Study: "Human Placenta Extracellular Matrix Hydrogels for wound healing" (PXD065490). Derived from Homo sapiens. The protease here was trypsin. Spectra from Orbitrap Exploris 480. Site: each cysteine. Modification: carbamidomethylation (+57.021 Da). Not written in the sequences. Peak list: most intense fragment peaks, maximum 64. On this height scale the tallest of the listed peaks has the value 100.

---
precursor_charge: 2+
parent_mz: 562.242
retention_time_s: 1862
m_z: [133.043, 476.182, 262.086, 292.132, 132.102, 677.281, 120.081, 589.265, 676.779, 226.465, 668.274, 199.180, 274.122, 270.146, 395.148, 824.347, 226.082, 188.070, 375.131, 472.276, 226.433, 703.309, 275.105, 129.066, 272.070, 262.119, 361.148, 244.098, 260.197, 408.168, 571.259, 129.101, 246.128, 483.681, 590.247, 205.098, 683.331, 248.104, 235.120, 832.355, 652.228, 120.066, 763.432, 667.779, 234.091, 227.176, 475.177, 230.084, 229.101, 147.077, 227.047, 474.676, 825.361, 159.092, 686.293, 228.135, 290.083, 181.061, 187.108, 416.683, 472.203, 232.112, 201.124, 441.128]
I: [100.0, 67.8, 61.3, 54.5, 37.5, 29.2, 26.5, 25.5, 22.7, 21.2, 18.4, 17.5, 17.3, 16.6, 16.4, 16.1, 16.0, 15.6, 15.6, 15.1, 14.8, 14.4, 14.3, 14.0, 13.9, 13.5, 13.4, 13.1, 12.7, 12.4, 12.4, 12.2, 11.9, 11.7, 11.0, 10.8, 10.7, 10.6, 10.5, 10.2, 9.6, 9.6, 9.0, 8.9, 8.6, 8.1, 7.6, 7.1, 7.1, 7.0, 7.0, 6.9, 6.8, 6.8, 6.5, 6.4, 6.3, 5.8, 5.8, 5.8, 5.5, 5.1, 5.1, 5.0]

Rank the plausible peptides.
{"TCVDINECL": 0.99}

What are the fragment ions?
133.043 is imm C(cam), 476.182 is b4, 262.086 is b2, 292.132 is y2, 132.102 is y1, 589.265 is b5, 274.122 is y2-H2O, 375.131 is int. CVD, 703.309 is b6, 571.259 is b5-H2O, 832.355 is b7, 234.091 is a2, 472.203 is int. DINE

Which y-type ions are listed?
y1 and y2.

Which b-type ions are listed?
b2, b4, b5, b6 and b7.

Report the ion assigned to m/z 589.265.
Identity of m/z 589.265: b5 - the first 5 residues (TCVDI), charge 1+.